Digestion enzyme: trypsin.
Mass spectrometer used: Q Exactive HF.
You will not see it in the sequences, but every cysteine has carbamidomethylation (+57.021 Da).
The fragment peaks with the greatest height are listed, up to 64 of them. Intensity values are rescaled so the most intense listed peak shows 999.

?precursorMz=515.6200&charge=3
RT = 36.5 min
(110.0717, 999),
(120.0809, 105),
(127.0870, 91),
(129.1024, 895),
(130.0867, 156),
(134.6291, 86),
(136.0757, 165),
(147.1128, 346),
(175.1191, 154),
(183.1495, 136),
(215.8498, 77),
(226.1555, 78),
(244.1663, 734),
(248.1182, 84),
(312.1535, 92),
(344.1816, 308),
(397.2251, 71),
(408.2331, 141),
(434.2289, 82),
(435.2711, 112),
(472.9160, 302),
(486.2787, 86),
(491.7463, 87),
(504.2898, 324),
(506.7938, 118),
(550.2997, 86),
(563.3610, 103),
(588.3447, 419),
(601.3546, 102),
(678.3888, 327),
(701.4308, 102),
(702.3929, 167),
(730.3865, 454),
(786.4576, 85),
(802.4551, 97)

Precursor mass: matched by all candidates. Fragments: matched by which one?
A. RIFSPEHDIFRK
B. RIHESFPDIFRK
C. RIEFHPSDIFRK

Result: A, RIFSPEHDIFRK.

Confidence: 90%
Peaks accounted for: 110.0717 Imm-H, 129.1024 y1-H2O, 730.3865 b6, 147.1128 y1, 678.3888 y5, 504.2898 b4, 702.3929 a6, 130.0867 y1-NH3, 408.2331 y6++, 120.0809 Imm-F, 563.3610 y4, 601.3546 b5, 127.0870 b2-NH3++, 491.7463 b8++, 486.2787 b4-H2O, 434.2289 b7++